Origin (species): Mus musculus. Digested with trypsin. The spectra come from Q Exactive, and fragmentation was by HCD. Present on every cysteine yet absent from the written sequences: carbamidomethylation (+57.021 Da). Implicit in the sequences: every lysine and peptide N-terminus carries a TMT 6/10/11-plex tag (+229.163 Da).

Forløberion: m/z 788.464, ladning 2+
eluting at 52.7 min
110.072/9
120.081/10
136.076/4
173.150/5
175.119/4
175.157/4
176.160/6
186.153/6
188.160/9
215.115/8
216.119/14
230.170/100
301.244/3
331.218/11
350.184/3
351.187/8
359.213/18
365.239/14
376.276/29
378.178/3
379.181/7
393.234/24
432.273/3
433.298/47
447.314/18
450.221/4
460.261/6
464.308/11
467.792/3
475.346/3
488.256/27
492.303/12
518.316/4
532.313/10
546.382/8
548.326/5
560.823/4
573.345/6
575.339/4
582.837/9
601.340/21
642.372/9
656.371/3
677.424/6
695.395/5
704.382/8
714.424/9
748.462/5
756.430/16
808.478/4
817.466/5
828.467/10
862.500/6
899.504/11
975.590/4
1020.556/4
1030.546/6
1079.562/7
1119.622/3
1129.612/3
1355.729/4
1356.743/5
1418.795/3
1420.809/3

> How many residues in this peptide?
10 residues in total.

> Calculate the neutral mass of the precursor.
Taking the proton mass 1.00728 off the m/z and then multiplying by 2 gives 1574.913 Da.

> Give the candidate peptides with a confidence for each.
EELLNAMVAK (prob. 0.99)

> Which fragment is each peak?
230.17 whole tag | 331.22 a1 | 359.21 b1 | 376.28 y1 | 447.31 y2 | 460.26 a2 | 488.26 b2 | 546.38 y3 | 573.35 a3 | 601.34 b3 | 677.42 y4 | 714.42 b4 | 748.46 y5 | 828.47 b5 | 862.50 y6 | 899.50 b6 | 975.59 y7 | 1030.55 b7 | 1129.61 b8